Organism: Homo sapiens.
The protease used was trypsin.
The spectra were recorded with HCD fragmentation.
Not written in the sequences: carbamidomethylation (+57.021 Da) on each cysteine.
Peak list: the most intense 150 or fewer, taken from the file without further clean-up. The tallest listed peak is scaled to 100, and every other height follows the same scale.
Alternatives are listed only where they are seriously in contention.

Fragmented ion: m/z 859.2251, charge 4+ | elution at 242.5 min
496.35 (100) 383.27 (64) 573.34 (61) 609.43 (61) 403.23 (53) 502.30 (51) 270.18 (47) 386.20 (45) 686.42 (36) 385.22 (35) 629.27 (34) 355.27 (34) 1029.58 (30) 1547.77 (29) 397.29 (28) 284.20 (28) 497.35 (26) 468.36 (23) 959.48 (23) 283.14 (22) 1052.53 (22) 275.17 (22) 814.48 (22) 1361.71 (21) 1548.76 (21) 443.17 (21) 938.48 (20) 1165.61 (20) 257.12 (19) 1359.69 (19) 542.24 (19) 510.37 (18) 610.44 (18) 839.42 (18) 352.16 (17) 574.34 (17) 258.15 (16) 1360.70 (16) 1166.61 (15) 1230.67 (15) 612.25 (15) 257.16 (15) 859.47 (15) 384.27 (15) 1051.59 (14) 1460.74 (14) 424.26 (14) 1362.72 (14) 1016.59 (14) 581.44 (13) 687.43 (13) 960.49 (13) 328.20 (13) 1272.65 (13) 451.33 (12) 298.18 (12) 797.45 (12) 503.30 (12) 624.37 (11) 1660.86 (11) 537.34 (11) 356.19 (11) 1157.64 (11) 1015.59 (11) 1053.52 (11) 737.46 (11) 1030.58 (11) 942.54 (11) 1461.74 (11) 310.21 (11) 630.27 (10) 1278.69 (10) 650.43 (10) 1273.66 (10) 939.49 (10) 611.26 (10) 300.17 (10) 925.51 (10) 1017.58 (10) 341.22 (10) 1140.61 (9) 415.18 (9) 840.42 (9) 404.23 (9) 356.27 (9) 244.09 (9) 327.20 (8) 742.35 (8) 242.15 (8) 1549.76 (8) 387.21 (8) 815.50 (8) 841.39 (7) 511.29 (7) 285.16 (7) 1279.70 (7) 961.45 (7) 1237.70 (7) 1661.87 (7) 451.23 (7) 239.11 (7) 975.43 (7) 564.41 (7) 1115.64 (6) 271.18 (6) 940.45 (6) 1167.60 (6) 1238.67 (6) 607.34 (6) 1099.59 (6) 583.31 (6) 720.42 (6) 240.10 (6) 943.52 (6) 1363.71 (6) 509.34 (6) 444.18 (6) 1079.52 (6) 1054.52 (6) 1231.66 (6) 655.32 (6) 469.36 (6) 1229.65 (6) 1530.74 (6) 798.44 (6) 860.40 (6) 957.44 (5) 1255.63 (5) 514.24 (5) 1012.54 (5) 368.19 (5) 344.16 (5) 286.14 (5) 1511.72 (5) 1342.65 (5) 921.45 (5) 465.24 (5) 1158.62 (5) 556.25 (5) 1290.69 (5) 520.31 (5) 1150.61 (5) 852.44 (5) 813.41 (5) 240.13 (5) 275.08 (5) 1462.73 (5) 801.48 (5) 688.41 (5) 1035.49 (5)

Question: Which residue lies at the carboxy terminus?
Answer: Lysine, K.

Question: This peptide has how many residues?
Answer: Number of residues: 32.

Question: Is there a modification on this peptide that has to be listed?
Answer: No, nothing to report.

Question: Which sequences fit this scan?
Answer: IVGLIIPANCVSPLVNLLSTSDQSQQLAVQQK (prob. 99%)

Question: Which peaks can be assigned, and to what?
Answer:
275.17	y2
403.23	y3
502.30	y4
573.34	y5
686.42	y6
814.48	y7
942.54	y8
1029.58	y9
1157.64	y10
1272.65	y11
1359.69	y12
1460.74	y13
1547.77	y14
1660.86	y15
270.18	b3
383.27	b4
496.35	b5
609.43	b6
1051.59	b10
1237.70	b12
257.16	y2-H2O
258.15	y2-NH3
385.22	y3-H2O
386.20	y3-NH3
797.45	y7-NH3
925.51	y8-NH3
1012.54	y9-NH3
1140.61	y10-NH3
1255.63	y11-NH3
1342.65	y12-NH3
1530.74	y14-NH3
355.27	a4
468.36	a5
581.44	a6
242.15	internal QL
244.09	internal DQ
257.12	internal QQ
275.08	internal NC
283.14	internal PAN
284.20	internal GLI
298.18	internal SPL
310.21	internal PLV
327.20	internal LVN
341.22	internal NLL
344.16	internal QSQ
356.19	internal VQQ
443.17	internal PANC
537.34	internal PLVNL
542.24	internal PANCV
629.27	internal PANCVS
650.43	internal PLVNLL
271.18	b3 isotope
356.27	a4 isotope
384.27	b4 isotope
387.21	y3-NH3 isotope
404.23	y3 isotope
444.18	internal PANC isotope
469.36	a5 isotope
497.35	b5 isotope
503.30	y4 isotope
574.34	y5 isotope
610.44	b6 isotope
630.27	internal PANCVS isotope
687.43	y6 isotope
1030.58	y9 isotope
1273.66	y11 isotope
1360.70	y12 isotope
1361.71	y12 2nd isotope
1362.72	y12 3rd isotope
1461.74	y13 isotope
1661.87	y15 isotope